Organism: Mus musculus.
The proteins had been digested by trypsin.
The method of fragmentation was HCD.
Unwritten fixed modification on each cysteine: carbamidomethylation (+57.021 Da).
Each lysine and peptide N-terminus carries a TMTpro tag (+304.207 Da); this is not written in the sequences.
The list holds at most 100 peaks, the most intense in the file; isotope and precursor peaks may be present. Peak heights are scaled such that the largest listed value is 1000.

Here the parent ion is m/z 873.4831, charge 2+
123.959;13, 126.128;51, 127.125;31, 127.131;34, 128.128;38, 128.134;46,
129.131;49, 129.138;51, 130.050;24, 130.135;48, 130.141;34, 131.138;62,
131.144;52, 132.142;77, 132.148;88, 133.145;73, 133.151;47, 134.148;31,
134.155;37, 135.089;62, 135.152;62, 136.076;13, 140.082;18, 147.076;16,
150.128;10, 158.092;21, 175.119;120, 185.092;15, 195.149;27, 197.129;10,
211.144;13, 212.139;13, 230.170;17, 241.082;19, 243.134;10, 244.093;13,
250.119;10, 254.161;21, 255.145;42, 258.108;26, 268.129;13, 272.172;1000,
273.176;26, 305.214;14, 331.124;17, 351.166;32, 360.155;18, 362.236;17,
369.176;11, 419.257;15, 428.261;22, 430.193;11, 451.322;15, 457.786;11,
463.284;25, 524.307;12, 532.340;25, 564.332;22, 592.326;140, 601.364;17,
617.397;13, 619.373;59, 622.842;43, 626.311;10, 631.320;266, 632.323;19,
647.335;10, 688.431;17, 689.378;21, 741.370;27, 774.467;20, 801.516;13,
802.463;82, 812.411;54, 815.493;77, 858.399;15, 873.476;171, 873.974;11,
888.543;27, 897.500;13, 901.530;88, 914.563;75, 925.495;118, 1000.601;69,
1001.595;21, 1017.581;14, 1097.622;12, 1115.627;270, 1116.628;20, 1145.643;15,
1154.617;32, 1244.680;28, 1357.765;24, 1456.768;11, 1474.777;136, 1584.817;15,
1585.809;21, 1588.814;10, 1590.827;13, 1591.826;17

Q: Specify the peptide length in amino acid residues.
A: The peptide has 13 residues.

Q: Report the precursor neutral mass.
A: 1744.952 Da; that is (m/z − 1.00728) times 2.

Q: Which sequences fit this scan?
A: NLSPVVSNELLEQ
Assignment confidence: confident, 99%

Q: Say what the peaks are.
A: 147.076 y1, 419.257 b1, 532.340 b2, 619.373 b3, 815.493 b5, 914.563 b6, 1115.627 b8, 1244.680 b9, 1357.765 b10, 258.108 y2-H2O, 601.364 b3-H2O, 1097.622 b8-H2O, 331.124 int(SNE), 430.193 int(VSNE), 626.311 int(PVVSNE), 305.214 tag ion, 126.128 tag reporter, 127.125 tag reporter, 127.131 tag reporter, 128.128 tag reporter, 128.134 tag reporter, 129.131 tag reporter, 129.138 tag reporter, 130.135 tag reporter, 130.141 tag reporter, 131.138 tag reporter, 131.144 tag reporter, 132.142 tag reporter, 132.148 tag reporter, 133.145 tag reporter, 133.151 tag reporter, 134.148 tag reporter, 134.155 tag reporter, 135.152 tag reporter, 1116.628 b8 M+1

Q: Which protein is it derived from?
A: Paraspeckle component 1 (Pspc1, Q8R326), residues 161 to 173.

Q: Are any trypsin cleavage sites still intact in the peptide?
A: No site was missed.

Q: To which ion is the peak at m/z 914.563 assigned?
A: You are looking at b6 at m/z 914.563, which corresponds to the first 6 residues (NLSPVV), charge 1+.

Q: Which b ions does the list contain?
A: b1, b2, b3, b5, b6, b8, b9 and b10.